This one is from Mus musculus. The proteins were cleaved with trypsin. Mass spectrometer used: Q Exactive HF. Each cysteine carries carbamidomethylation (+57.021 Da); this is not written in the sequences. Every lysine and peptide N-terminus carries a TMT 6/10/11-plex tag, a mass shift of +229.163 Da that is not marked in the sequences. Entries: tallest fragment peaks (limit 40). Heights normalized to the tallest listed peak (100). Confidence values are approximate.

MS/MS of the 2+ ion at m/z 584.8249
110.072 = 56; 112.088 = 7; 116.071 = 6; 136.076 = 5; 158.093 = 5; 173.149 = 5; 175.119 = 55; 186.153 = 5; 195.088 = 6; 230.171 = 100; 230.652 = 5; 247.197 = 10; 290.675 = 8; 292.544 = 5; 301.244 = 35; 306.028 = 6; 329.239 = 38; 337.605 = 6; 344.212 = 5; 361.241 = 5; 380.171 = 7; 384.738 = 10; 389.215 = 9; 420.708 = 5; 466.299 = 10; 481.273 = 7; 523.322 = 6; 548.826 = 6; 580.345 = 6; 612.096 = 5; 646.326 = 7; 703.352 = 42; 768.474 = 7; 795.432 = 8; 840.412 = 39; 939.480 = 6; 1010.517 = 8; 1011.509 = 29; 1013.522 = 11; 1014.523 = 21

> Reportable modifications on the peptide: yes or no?
Nope.

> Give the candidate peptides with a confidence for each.
VHGGAGSAQR
Confidence: very high
Close rivals: nothing close

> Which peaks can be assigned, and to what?
mz,ion
110.072,H immonium
112.088,R-NH3 immonium
158.093,y1-NH3+
175.119,y1+
195.088,internal HG
230.171,cleaved tag
301.244,a1+
329.239,b1+
389.215,b7-H2O++
420.708,y9++
466.299,b2+
523.322,b3+
580.345,b4+
646.326,y7+
703.352,y8+
795.432,b7+
840.412,y9+

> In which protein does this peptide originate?
PDZ and LIM domain protein 3 (Pdlim3, O70209), residues 233 to 242.

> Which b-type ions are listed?
b1, b2, b3, b4 and b7.

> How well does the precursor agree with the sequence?
The theoretical m/z is 584.8229, which gives an error of +3.5 ppm.

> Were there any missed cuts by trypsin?
Count: 0.